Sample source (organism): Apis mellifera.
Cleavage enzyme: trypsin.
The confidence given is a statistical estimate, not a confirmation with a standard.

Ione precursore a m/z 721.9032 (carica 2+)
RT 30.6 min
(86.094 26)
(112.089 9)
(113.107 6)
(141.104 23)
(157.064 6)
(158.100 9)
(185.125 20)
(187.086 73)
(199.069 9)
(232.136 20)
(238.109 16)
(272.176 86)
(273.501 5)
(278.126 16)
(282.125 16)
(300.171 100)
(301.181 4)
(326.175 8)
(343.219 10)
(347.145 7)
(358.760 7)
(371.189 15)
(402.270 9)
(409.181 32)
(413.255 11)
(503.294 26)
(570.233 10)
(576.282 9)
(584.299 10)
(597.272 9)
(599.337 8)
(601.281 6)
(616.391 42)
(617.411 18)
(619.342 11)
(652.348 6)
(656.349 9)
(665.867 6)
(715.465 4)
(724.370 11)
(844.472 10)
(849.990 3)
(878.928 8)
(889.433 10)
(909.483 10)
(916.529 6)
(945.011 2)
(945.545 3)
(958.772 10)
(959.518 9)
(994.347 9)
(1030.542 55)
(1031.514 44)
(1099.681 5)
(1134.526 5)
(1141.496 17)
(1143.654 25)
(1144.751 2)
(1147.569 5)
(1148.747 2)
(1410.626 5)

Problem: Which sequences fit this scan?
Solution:
- LWIADEVLTGLGR (0.99)

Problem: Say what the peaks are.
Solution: imm L/I = 86.094, imm R-NH3 = 112.089, internal IA = 185.125, y2 = 232.136, a2 = 272.176, b2 = 300.171, b3 = 413.255, y5 = 503.294, b5 = 599.337, y6 = 616.391, y12-H2O++ = 656.349, y7 = 715.465, y8 = 844.472, y9 = 959.518, y10 = 1030.542, y11 = 1143.654

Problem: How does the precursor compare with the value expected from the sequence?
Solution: By calculation the m/z is 721.9037, which means an error of -0.7 ppm.

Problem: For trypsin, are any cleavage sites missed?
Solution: No site was missed.